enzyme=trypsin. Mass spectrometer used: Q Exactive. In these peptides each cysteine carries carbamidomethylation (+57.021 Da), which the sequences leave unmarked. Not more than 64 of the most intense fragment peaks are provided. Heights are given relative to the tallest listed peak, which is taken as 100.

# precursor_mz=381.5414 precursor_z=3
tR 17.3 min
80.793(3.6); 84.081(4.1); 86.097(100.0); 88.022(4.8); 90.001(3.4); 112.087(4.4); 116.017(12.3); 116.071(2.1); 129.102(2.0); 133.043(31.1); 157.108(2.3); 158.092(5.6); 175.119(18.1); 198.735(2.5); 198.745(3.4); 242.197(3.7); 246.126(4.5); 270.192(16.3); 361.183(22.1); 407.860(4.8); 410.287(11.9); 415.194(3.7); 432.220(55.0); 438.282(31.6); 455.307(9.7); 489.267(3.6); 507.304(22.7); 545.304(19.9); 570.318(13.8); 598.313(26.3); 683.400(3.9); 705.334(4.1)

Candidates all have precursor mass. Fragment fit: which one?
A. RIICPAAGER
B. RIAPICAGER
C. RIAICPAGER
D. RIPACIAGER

The answer is D. Matched fragment ions of the b and y series: 4 for A, 6 for B, 4 for C and 8 for D.

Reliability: secure
Peak identities:
86.097 → L/I immonium
112.087 → R-NH3 immonium
133.043 → C(cam) immonium
157.108 → y_1-H2O
158.092 → y_1-NH3
175.119 → y_1
242.197 → a_2
270.192 → b_2
361.183 → y_3
410.287 → a_4
415.194 → y_4-NH3
432.220 → y_4
438.282 → b_4
545.304 → y_5
570.318 → a_5
598.313 → b_5
705.334 → y_6